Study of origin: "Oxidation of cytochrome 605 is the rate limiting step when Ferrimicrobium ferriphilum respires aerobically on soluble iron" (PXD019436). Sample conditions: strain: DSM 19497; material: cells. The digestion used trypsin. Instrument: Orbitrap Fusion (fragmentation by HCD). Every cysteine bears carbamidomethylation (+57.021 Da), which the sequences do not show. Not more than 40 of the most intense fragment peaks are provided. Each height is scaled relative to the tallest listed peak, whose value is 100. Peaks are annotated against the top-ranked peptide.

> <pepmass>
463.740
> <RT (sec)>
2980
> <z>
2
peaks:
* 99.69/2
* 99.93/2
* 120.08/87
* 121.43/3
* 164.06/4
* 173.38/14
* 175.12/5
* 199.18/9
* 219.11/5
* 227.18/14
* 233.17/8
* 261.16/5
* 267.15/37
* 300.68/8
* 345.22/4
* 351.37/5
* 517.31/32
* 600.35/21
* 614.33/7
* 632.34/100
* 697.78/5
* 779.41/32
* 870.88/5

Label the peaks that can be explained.
y1 175.12, y3 345.22, y5 517.31, y6 632.34, y7 779.41, a2 267.15, immonium F 120.08

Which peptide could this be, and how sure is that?
FFDTAGLR
Confidence: 99%

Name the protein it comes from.
GTPase Der (der, A0A0D8FRW3), residues 254 to 261.